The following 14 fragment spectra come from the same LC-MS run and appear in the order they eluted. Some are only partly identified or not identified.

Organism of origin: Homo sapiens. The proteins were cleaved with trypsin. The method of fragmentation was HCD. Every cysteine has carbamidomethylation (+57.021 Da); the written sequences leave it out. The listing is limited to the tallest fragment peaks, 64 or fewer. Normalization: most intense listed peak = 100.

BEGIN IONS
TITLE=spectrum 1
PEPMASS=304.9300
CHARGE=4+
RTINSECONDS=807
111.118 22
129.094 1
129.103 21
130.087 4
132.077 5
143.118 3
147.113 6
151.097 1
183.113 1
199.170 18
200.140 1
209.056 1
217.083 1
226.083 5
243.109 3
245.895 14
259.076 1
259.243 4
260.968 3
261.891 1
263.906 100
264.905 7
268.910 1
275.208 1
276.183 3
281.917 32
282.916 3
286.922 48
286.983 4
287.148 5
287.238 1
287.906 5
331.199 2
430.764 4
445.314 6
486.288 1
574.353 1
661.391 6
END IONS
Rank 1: LN[Deamidated]QAKSEGLKK
Confidence: medium
Other contenders: LNQ[Deamidated]AKSEGLKK (very low); LNQAKSEGLKK as its M+1 isotope (very low)
Peak labels, assuming the first: 129.103 y1-H2O | 130.087 y1-NH3 | 147.113 y1 | 275.208 y2 | 331.199 y6++ | 430.764 y8++ | 445.314 y4 | 486.288 y9-NH3++ | 574.353 y5 | 661.391 y6

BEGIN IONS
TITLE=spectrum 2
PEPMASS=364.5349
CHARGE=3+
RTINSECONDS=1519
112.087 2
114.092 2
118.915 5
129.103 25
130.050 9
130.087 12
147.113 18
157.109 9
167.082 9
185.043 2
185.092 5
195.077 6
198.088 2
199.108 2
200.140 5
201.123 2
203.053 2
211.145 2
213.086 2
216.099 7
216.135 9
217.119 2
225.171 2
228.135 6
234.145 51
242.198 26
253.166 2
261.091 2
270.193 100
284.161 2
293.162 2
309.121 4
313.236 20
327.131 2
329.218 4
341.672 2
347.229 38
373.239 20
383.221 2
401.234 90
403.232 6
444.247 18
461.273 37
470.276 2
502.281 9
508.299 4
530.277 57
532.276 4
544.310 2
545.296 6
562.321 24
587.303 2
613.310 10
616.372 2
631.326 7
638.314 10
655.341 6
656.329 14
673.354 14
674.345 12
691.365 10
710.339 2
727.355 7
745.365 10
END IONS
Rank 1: RLMETNLSK
Confidence: high
Mods: none
Intensity explained: 81%
Stretches of unproven order: R1-L2
Peak labels: 112.087 imm R-NH3 | 129.103 y1-H2O | 130.087 y1-NH3 | 147.113 y1 | 198.088 internal TN-H2O | 200.140 internal NL-CO | 201.123 b3++ | 216.099 internal TN | 216.135 y2-H2O | 217.119 y2-NH3 | 228.135 internal NL | 234.145 y2 | 242.198 a2 | 253.166 b2-NH3 | 261.091 internal ME | 270.193 b2 | 329.218 y3-H2O | 347.229 y3 | 373.239 a3 | 383.221 b3-H2O | 401.234 b3 | 444.247 y4-NH3 | 461.273 y4 | 502.281 a4 | 530.277 b4 | 544.310 y5-H2O | 545.296 y5-NH3 | 562.321 y5 | 613.310 b5-H2O | 631.326 b5 | 673.354 y6-H2O | 691.365 y6 | 727.355 b6-H2O | 745.365 b6

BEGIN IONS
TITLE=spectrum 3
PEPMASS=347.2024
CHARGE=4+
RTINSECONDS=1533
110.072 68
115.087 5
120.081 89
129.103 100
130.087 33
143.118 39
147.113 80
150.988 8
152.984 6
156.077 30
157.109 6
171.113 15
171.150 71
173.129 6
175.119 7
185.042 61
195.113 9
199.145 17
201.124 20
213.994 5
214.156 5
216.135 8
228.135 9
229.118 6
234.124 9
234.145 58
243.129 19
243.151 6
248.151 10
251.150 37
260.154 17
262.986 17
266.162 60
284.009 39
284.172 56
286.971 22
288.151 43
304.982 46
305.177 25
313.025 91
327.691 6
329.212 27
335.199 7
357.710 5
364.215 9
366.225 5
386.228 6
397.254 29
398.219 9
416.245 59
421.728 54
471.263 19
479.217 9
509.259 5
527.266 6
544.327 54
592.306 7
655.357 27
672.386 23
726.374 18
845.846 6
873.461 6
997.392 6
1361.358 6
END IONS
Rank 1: RMKQAVQFIHK
Confidence: high
Mods: none
Intensity explained: 45%
Stretches of unproven order: R1-M2, Q4-A5
Peak labels: 110.072 imm H | 120.081 imm F | 129.103 y1-H2O | 130.087 y1-NH3 | 147.113 y1 | 260.154 a2 | 266.162 y2-H2O | 284.172 y2 | 288.151 b2 | 357.710 b6++ | 386.228 y6++ | 397.254 y3 | 398.219 internal FIH | 416.245 b3 | 544.327 y4 | 655.357 y5-NH3 | 672.386 y5

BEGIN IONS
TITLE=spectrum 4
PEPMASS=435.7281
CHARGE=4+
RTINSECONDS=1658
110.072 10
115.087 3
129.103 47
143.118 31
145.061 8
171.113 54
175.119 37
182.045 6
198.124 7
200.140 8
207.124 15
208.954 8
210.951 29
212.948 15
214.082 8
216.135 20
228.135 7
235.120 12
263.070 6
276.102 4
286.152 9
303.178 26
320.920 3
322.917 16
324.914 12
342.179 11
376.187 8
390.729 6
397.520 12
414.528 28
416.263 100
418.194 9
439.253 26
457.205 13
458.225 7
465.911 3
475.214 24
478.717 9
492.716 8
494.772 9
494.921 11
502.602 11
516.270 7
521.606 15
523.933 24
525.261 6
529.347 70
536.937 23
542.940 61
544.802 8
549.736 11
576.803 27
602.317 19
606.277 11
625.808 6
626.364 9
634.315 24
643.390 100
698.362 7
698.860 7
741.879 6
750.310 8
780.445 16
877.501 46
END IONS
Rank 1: LGSSKDM[Oxidation]QPHNILQR
Confidence: high
Mods: oxidation on M7
Intensity explained: 70%
Stretches of unproven order: M7-Q8
Peak labels: 110.072 imm H | 143.118 a2 | 145.061 internal GS | 171.113 b2 | 175.119 y1 | 198.124 internal SK-H2O | 207.124 internal PH-CO | 216.135 internal SK | 228.135 b5-H2O++ | 235.120 internal PH | 263.070 internal DM[Oxidation] | 276.102 internal M[Oxidation]Q | 286.152 y2-NH3 | 303.178 y2 | 390.729 y6++ | 416.263 y3 | 418.194 internal SSKD | 439.253 y7++ | 465.911 y11+++ | 494.772 y8-NH3++ | 494.921 y12+++ | 523.933 y13+++ | 529.347 y4 | 542.940 y14+++ | 544.802 y9-CH4SO++ | 576.803 y9++ | 602.317 y10-CH4SO++ | 606.277 b11++ | 625.808 y10-NH3++ | 626.364 y5-NH3 | 634.315 y10++ | 643.390 y5 | 698.362 y11++ | 698.860 y11++ isotope | 741.879 y12++ | 780.445 y6 | 877.501 y7

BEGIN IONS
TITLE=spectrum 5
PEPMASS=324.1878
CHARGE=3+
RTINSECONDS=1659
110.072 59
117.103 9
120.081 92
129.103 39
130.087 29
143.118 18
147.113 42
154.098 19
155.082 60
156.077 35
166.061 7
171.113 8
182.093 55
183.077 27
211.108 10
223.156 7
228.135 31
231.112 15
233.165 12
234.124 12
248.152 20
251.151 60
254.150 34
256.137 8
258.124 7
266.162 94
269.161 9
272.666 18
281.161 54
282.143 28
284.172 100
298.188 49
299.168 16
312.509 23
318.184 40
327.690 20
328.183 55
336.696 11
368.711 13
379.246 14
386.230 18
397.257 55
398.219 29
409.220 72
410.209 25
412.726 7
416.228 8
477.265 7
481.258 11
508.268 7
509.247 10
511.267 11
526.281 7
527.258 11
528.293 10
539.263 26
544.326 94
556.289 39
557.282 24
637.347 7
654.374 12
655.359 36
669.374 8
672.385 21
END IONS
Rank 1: QAVQFIHK
Confidence: high
Mods: none
Intensity explained: 71%
Stretches of unproven order: Q1-A2
Peak labels: 110.072 imm H | 120.081 imm F | 129.103 y1-H2O | 130.087 y1-NH3 | 143.118 internal AV-CO | 147.113 y1 | 171.113 internal AV | 182.093 b2-H2O | 183.077 b2-NH3 | 223.156 internal IH-CO | 228.135 internal VQ | 251.151 internal IH | 266.162 y2-H2O | 272.666 y4++ | 281.161 b3-H2O | 282.143 b3-NH3 | 284.172 y2 | 318.184 precursor-H2O+++ | 328.183 y5-NH3++ | 336.696 y5++ | 379.246 y3-H2O | 386.230 y6++ | 397.257 y3 | 398.219 internal FIH | 409.220 b4-H2O | 410.209 b4-NH3 | 412.726 b7++ | 526.281 internal QFIH | 544.326 y4 | 556.289 b5-H2O | 655.359 y5-NH3 | 669.374 b6-H2O | 672.385 y5

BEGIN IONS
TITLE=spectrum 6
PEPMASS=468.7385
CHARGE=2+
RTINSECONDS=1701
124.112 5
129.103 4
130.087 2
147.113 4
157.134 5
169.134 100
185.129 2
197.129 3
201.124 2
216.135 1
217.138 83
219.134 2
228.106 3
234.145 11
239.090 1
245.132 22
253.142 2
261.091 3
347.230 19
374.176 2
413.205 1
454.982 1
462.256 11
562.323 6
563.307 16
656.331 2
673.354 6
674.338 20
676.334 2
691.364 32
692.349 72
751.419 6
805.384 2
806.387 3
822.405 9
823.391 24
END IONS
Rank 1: LMETN[Deamidated]LSK
Confidence: high
Mods: deamidation on N5
Intensity explained: 61%
Stretches of unproven order: none
Peak labels: 129.103 y1-H2O | 130.087 y1-NH3 | 147.113 y1 | 201.124 internal LS | 216.135 y2-H2O | 217.138 a2 | 234.145 y2 | 245.132 b2 | 261.091 internal ME | 347.230 y3 | 374.176 b3 | 462.256 y4 | 563.307 y5 | 674.338 y6-H2O | 692.349 y6 | 805.384 y7-H2O | 806.387 y7-H2O isotope | 823.391 y7

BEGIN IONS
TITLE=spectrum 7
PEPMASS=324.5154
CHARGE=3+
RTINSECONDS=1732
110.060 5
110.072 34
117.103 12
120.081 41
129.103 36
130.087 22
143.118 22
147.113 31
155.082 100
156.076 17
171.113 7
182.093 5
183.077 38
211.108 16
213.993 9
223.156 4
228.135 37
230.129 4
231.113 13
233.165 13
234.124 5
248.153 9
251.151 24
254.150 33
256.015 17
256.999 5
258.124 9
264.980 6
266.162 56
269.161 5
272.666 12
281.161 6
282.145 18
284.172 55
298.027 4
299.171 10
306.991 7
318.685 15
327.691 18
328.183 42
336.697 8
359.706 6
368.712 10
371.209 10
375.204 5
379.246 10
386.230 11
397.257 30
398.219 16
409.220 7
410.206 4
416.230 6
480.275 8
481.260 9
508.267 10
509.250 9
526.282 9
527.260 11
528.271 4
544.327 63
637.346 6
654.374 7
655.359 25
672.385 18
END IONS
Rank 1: Q[Deamidated]AVQFIHK
Confidence: medium
Other contenders: QAVQFIHK as its M+1 isotope (very low)
A deamidated peptide is hard to tell from a heavier isotope of the unmodified one.
Peak labels, assuming the first: 110.072 imm H | 120.081 imm F | 129.103 y1-H2O | 130.087 y1-NH3 | 143.118 internal AV-CO | 147.113 y1 | 171.113 internal AV | 183.077 b2-H2O | 223.156 internal IH-CO | 228.135 internal VQ | 251.151 internal IH | 266.162 y2-H2O | 272.666 y4++ | 282.145 b3-H2O | 284.172 y2 | 299.171 internal AVQ | 328.183 y5-NH3++ | 336.697 y5++ | 375.204 internal VQF | 379.246 y3-H2O | 386.230 y6++ | 397.257 y3 | 398.219 internal FIH | 410.206 b4-H2O | 526.282 internal QFIH | 544.327 y4 | 655.359 y5-NH3 | 672.385 y5

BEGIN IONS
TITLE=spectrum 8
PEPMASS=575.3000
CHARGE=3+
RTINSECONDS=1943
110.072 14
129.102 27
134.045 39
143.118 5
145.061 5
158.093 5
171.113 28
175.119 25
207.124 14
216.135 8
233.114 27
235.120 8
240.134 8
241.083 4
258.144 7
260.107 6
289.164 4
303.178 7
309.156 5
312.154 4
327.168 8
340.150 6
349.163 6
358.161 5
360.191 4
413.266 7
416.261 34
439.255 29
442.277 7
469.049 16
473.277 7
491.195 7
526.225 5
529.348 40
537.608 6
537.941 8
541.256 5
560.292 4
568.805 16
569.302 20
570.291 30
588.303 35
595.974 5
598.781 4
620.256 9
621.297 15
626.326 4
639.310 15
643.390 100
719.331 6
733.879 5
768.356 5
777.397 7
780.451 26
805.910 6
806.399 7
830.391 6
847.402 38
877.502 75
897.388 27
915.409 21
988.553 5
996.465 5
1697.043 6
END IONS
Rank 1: LGSSKDMQPHNILQR
Confidence: fairly high
Mods: none
Intensity explained: 69%
Stretches of unproven order: S4-K5
Peak labels: 110.072 imm H | 143.118 a2 | 145.061 internal GS | 158.093 y1-NH3 | 171.113 b2 | 175.119 y1 | 207.124 internal PH-CO | 216.135 internal SK | 235.120 internal PH | 240.134 b3-H2O | 258.144 b3 | 260.107 internal MQ | 303.178 y2 | 327.168 b4-H2O | 349.163 internal PHN | 360.191 internal GSSK | 416.261 y3 | 439.255 y7++ | 473.277 b5 | 529.348 y4 | 537.608 y14+++ | 537.941 y14+++ isotope | 541.256 b10++ | 560.292 y9-NH3++ | 568.805 y9++ | 569.302 precursor-H2O+++ | 570.291 b6-H2O | 588.303 b6 | 626.326 y10++ | 643.390 y5 | 719.331 b7 | 733.879 y12++ | 777.397 y13++ | 780.451 y6 | 805.910 y14++ | 847.402 b8 | 877.502 y7

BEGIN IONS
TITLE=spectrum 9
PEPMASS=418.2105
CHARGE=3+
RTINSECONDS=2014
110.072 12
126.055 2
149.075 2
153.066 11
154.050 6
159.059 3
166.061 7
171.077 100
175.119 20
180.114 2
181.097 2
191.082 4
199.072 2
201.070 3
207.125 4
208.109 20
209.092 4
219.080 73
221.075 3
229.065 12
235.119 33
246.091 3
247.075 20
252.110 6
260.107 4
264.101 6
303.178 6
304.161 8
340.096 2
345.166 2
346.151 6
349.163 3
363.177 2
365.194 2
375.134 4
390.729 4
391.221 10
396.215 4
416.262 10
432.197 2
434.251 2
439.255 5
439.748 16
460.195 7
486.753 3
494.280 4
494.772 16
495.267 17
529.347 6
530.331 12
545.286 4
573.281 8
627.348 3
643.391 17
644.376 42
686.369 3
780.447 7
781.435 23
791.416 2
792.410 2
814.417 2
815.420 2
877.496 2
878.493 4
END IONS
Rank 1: DMQPHN[Deamidated]ILQR
Confidence: fairly high
Mods: deamidation on N6
Intensity explained: 50%
Stretches of unproven order: D1-M2
Peak labels: 110.072 imm H | 175.119 y1 | 207.125 internal PH-CO | 219.080 a2 | 229.065 b2-H2O | 235.119 internal PH | 247.075 b2 | 260.107 internal MQ | 303.178 y2 | 363.177 internal QPH | 375.134 b3 | 391.221 y6++ | 416.262 y3 | 439.748 y7++ | 495.267 y8-NH3++ | 529.347 y4 | 627.348 y5-NH3 | 644.376 y5 | 781.435 y6 | 878.493 y7

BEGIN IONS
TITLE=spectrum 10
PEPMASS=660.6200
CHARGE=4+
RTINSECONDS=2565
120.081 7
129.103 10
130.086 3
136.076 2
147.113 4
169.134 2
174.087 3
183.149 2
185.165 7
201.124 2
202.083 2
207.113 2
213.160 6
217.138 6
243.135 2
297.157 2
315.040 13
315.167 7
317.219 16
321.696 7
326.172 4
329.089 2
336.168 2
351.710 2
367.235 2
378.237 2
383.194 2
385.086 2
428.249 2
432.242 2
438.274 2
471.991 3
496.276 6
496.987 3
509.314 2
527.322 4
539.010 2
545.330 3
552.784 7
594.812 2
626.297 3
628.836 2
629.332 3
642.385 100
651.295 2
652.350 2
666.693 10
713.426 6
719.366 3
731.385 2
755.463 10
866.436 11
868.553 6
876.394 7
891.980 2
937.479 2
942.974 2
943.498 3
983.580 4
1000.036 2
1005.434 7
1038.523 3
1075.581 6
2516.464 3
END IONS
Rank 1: RM[Oxidation]KQAVQFIHKDSADLLPLDGLK
Confidence: fairly high
Mods: oxidation on M2
Intensity explained: 56%
Stretches of unproven order: R1-K3, Q4-K11, D12-A14, L19-D20, G21-L22
Peak labels: 120.081 imm F | 129.103 y1-H2O | 130.086 y1-NH3 | 147.113 y1 | 317.219 y3 | 321.696 y6++ | 326.172 internal PLD | 378.237 y7++ | 383.194 internal PLDG | 432.242 b3 | 496.276 internal PLDGL | 527.322 y5-H2O | 545.330 y5 | 628.836 y12++ | 642.385 y6 | 666.693 b17+++ | 755.463 y7 | 868.553 y8 | 983.580 y9

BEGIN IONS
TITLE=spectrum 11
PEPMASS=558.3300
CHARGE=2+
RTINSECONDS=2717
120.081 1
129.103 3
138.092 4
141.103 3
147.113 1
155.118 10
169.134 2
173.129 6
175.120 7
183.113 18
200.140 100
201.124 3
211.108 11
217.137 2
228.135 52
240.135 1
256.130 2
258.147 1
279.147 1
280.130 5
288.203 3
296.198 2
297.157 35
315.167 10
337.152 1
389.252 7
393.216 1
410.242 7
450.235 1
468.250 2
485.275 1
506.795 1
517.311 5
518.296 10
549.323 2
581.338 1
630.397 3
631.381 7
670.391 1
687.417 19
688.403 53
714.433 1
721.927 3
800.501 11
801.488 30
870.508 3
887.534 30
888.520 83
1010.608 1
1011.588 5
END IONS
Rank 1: NLSLGLQ[Deamidated]TLR
Confidence: fairly high
Mods: deamidation on Q7
Intensity explained: 79%
Stretches of unproven order: N1-L2
Peak labels: 173.129 internal LS-CO | 175.120 y1 | 183.113 internal LS-H2O | 200.140 a2 | 201.124 internal LS | 211.108 b2-NH3 | 228.135 b2 | 240.135 internal SLG-H2O | 258.147 internal SLG | 288.203 y2 | 297.157 b3-H2O | 315.167 b3 | 389.252 y3 | 410.242 b4-H2O | 468.250 b5-NH3 | 485.275 b5 | 518.296 y4 | 549.323 precursor-H2O++ | 581.338 b6-NH3 | 631.381 y5 | 670.391 y6-H2O | 688.403 y6 | 801.488 y7 | 870.508 y8-H2O | 888.520 y8

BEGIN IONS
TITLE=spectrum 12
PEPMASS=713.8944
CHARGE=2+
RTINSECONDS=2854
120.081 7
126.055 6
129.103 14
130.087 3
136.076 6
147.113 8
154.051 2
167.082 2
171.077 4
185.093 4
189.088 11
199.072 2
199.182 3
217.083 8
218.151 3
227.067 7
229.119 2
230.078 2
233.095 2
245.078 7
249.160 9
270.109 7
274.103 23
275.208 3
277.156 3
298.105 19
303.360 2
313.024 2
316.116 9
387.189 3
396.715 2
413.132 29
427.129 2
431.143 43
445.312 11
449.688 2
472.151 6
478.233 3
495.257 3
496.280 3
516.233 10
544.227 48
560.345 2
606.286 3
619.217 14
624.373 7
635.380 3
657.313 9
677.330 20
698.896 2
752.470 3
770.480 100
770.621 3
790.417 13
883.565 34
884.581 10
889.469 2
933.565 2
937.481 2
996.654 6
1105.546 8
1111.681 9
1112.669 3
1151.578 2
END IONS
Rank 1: [Acetyl]-DSADLLPLDGLKK
Confidence: high
Mods: acetylation on the N-terminus
Intensity explained: 70%
Stretches of unproven order: P7-L8, G10-L11
Peak labels: 129.103 y1-H2O | 130.087 y1-NH3 | 147.113 y1 | 217.083 a2 | 227.067 b2-H2O | 229.119 internal DL | 245.078 b2 | 274.103 internal SAD | 275.208 y2 | 298.105 b3-H2O | 316.116 b3 | 387.189 internal SADL | 413.132 b4-H2O | 431.143 b4 | 445.312 y4 | 496.280 internal PLDGL | 516.233 a5 | 544.227 b5 | 560.345 y5 | 624.373 internal PLDGLK | 635.380 y12++ | 657.313 b6 | 752.470 y7-H2O | 770.480 y7 | 883.565 y8 | 996.654 y9 | 1111.681 y10

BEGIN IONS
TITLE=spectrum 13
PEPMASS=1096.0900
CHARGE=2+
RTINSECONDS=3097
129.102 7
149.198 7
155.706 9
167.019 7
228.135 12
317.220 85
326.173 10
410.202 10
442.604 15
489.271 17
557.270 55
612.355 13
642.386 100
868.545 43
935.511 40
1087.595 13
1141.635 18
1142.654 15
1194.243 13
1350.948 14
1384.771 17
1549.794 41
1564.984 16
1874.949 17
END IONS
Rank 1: [Gln->pyro-Glu]-QAVQFIHKDSADLLPLDGLK
Confidence: fairly high
Mods: cyclisation to pyroglutamate on the N-terminus
Intensity explained: 79%
Stretches of unproven order: Q1-Q4, I6-H7, S10-D12, P15-D17, G18-K20
Peak labels: 129.102 y1-H2O | 228.135 internal VQ | 317.220 y3 | 326.173 internal PLD | 410.202 b4 | 557.270 b5 | 642.386 y6 | 868.545 y8 | 935.511 b8 | 1087.595 precursor-NH3++ | 1141.635 y11 | 1384.771 y13 | 1549.794 b14 | 1874.949 b17

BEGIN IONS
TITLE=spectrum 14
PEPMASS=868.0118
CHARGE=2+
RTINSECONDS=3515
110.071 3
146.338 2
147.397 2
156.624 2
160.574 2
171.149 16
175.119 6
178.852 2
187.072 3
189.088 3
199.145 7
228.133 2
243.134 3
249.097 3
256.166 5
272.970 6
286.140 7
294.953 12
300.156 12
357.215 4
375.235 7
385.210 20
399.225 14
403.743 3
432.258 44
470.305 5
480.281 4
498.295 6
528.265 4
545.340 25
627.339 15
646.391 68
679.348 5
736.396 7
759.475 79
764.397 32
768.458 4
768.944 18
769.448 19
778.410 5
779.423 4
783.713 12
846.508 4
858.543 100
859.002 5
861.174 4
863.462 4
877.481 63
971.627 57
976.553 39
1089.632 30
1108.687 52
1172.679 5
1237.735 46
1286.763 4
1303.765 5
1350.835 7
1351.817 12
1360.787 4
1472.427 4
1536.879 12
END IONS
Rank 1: VVGQ[Deamidated]IEHLVITLGSLR
Confidence: high
Mods: deamidation on Q4
Intensity explained: 88%
Stretches of unproven order: S14-L15
Peak labels: 110.071 imm H | 171.149 a2 | 175.119 y1 | 187.072 internal GQ[Deamidated] | 199.145 b2 | 243.134 internal Q[Deamidated]I | 256.166 b3 | 286.140 internal VGQ[Deamidated] | 300.156 internal GQ[Deamidated]I | 357.215 a4 | 375.235 y3 | 385.210 b4 | 399.225 internal VGQ[Deamidated]I | 432.258 y4 | 480.281 b5-H2O | 498.295 b5 | 545.340 y5 | 627.339 b6 | 646.391 y6 | 736.396 a7 | 759.475 y7 | 764.397 b7 | 768.944 y14++ | 769.448 y14++ isotope | 858.543 y8 | 859.002 precursor-H2O++ | 877.481 b8 | 971.627 y9 | 976.553 b9 | 1089.632 b10 | 1108.687 y10 | 1172.679 b11-H2O | 1237.735 y11 | 1303.765 b12 | 1360.787 b13 | 1536.879 y14